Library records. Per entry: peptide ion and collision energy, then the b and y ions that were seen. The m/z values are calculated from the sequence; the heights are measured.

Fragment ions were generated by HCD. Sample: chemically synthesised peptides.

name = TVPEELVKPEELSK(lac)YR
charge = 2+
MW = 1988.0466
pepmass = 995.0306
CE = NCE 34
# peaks
175.119=180 "y1"
201.123=55 "b2"
298.176=56 "b3"
338.182=23 "y2"
427.219=39 "b4"
547.280=46 "y8^2"
611.327=73 "y9^2"
669.345=42 "b6"
738.414=34 "y5"
781.925=25 "y12^2"
867.457=61 "y6"
894.973=309 "y14^2"
1093.552=999 "y8"
1221.647=404 "y9"
1320.716=198 "y10"
1433.800=79 "y11"
1562.842=33 "y12"
1691.885=30 "y13"
1788.938=75 "y14"

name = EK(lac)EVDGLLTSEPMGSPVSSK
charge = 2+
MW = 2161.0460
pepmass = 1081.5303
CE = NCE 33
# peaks
147.113=109 "y1"
234.145=90 "y2"
321.177=196 "y3"
330.166=445 "b2"
459.209=396 "b3"
517.298=771 "y5"
558.277=95 "b4"
604.330=154 "y6"
661.352=290 "y7"
751.358=79 "b13^2"
792.392=79 "y8"
843.409=139 "b7"
889.445=999 "y9"
1018.487=115 "y10"
1105.519=367 "y11"
1206.567=480 "y12"
1319.651=352 "y13"
1489.757=87 "y15"
1604.784=138 "y16"

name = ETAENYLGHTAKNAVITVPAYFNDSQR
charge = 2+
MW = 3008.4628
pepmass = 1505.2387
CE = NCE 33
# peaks
175.119=153 "y1"
390.210=127 "y3"
766.348=94 "y6"
929.411=74 "y7"
1097.501=999 "y9"
1196.569=74 "y10"
1297.617=272 "y11"

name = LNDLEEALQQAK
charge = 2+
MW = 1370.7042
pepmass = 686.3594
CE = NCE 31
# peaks
147.113=144 "y1"
218.150=148 "y2"
228.134=418 "b2"
329.698=6 "y6^2"
343.161=999 "b3"
346.208=199 "y3"
458.740=7 "y8^2"
474.267=201 "y4"
515.282=11 "y9^2"
585.288=22 "b5"
587.351=282 "y5"
629.817=3 "y11^2"
658.388=339 "y6"
714.330=12 "b6"
785.368=30 "b7"
787.431=540 "y7"
898.452=113 "b8"
916.473=658 "y8"
1026.510=2 "b9"
1029.557=219 "y9"
1144.584=418 "y10"
1154.569=8 "b10"
1225.606=5 "b11"
1258.627=103 "y11"

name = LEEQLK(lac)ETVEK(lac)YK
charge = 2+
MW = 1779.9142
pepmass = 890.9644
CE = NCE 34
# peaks
147.113=506 "y1"
243.134=748 "b2"
310.176=426 "y2"
372.177=215 "b3"
420.229=192 "y6^2"
500.235=240 "b4"
510.292=699 "y3"
613.319=109 "b5"
639.335=479 "y4"
738.403=292 "y5"
813.435=108 "b6"
839.451=633 "y6"
968.494=900 "y7"
1168.610=999 "y8"
1281.694=520 "y9"
1409.752=94 "y10"
1538.795=95 "y11"

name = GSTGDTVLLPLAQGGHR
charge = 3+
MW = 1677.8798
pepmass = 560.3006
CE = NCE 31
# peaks
145.061=46 "b2"
175.119=246 "y1"
277.643=14 "y5^2"
312.178=28 "y2"
313.162=39 "y6^2"
369.199=36 "y3"
418.157=4 "b5"
418.230=491 "y8^2"
426.221=188 "y4"
474.772=90 "y9^2"
531.314=73 "y10^2"
554.279=170 "y5"
580.849=31 "y11^2"
618.273=9 "b7"
625.316=333 "y6"
631.372=18 "y12^2"
717.397=17 "y14^2"
731.357=132 "b8"
738.401=84 "y7"
767.920=25 "y15^2"
835.453=999 "y8"
844.441=144 "b9"
948.537=127 "y9"
1061.621=63 "y10"
1261.738=12 "y12"

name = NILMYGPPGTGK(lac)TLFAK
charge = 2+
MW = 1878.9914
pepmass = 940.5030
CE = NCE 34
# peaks
147.113=92 "y1"
218.150=115 "y2"
228.134=996 "b2"
341.218=999 "b3"
365.218=93 "y3"
472.259=95 "b4"
478.302=56 "y4"
546.308=75 "y10^2"
579.350=124 "y5"
594.835=207 "y11^2"
635.322=22 "b5"
779.466=40 "y6"
836.488=70 "y7"
937.535=56 "y8"
994.557=100 "y9"
1091.609=302 "y10"
1188.662=690 "y11"
1245.684=545 "y12"
1408.747=203 "y13"
1539.788=95 "y14"
1652.872=22 "y15"

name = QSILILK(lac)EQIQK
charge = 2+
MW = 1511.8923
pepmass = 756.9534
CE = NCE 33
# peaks
147.113=205 "y1"
216.098=297 "b2"
275.171=149 "y2"
329.182=463 "b3"
388.255=171 "y3"
442.266=243 "b4"
479.782=35 "y7^2"
516.314=207 "y4"
555.350=55 "b5"
645.357=326 "y5"
845.473=553 "y6"
958.557=999 "y7"
997.593=17 "b8"
1071.641=605 "y8"
1125.651=19 "b9"
1184.725=420 "y9"
1297.809=135 "y10"
1384.841=58 "y11"

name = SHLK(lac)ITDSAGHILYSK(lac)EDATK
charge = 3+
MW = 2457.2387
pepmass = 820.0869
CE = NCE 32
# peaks
147.113=195 "y1"
225.098=999 "b2"
248.160=102 "y2"
319.198=226 "y3"
326.195=117 "b5^2"
338.182=496 "b3"
382.195=7 "y6^2"
434.225=67 "y4"
434.232=67 "b7^2"
513.267=12 "b9^2"
538.298=283 "b4"
563.267=77 "y5"
610.307=618 "b11^2"
651.382=34 "b5"
752.430=28 "b6"
752.886=27 "y13^2"
763.383=152 "y6"
796.402=83 "y14^2"
848.439=17 "b15^2"
850.415=195 "y7"
904.439=60 "y16^2"
954.489=63 "b8"
960.981=195 "y17^2"
1013.479=139 "y8"
1025.526=69 "b9"
1061.039=60 "y18^2"
1070.531=55 "b18^2"
1082.548=200 "b10"
1117.581=256 "y19^2"
1126.563=687 "y9"
1239.647=408 "y10"
1376.706=11 "y11"
1433.727=22 "y12"

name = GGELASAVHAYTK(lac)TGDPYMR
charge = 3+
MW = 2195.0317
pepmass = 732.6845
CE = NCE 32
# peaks
115.050=164 "b2"
175.119=285 "y1"
244.093=825 "b3"
283.641=81 "y4^2"
357.177=221 "b4"
411.709=59 "b9^2"
420.189=54 "y7^2"
428.214=150 "b5"
447.227=39 "b10^2"
515.246=113 "b6"
566.276=999 "y4"
681.302=139 "y5"
685.352=72 "b8"
738.324=140 "y6"
758.376=49 "b15^2"
822.410=35 "b9"
839.372=215 "y7"
841.404=46 "y14^2"
884.920=178 "y15^2"
920.438=174 "y16^2"
945.947=60 "b18^2"
976.980=68 "y17^2"
1039.488=46 "y8"
1041.502=74 "y18^2"
1140.535=165 "y9"
1157.559=12 "b12"
1303.599=47 "y10"
1357.675=24 "b13"
1374.636=10 "y11"
1511.695=21 "y12"